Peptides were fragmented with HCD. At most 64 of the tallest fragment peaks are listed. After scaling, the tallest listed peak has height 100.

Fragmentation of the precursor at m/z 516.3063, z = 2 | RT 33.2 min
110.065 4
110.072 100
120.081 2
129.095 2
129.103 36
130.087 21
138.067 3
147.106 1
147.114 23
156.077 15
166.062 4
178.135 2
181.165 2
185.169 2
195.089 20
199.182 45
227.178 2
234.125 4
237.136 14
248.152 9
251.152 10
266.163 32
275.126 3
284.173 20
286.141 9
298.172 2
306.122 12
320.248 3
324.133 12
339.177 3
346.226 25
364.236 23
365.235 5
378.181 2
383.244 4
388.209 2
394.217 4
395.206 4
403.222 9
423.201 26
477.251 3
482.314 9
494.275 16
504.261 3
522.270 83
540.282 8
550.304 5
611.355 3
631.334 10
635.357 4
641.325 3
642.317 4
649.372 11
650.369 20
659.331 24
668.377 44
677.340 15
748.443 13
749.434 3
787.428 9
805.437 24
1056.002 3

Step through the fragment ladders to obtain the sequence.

Precursor: m/z 516.3063; charge: 2+; neutral mass: 1030.598 Da.

From the C-terminus, the y series, with water plus one proton (19.018) as its origin:
y1 147.114: +128.096 = K
y2 284.173: +137.059 = H
y3 383.244: +99.071 = V
y4 482.314: +99.070 = V
y5 611.355: +129.041 = E
y6 668.377: +57.022 = G
y7 805.437: +137.060 = H
Taking the last y ion from MH+ leaves 226.17 = maybe L/I + L/I

b ladder as read from the N-terminus, with a proton (1.007) as the base:
b2 227.178: +226.171 = maybe L/I + L/I
b3 364.236: +137.058 = H
b(n) 550.304: +186.068 = a gap (could be W, or A + D, or E + G, in either order)
b(n) 649.372: +99.068 = V
b(n) 748.443: +99.071 = V
Final b -> MH+ less water: 265.15 = a gap (could be H + K, in either order)

Together the steps give {226.171}HGEVVHK, with each open stretch written as its mass.

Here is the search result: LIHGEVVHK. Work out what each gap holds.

- LI: calculated 226.168, observed 226.171
Peptide mass: 1030.592 Da (calculated).

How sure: very strong, 99%
Assigned peaks:
imm(H) 110.072
a2 199.182
y6 668.377
y1-H2O 129.103
y2-H2O 266.163
internal HGEV 423.201
b3-H2O 346.226
y7 805.437
y1 147.114
b3 364.236
y1-NH3 130.087
y6-H2O 650.369
internal HG 195.089
y2 284.173
internal VH 237.136
b7 748.443
internal HGE-H2O 306.122
internal HGE 324.133
b6 649.372
internal IH 251.152
y4 482.314
y7-H2O 787.428
internal GEV 286.141
y7^2 403.222
b5 550.304
y3-H2O 365.235
y7-H2O^2 394.217
y3 383.244
y5 611.355
b2 227.178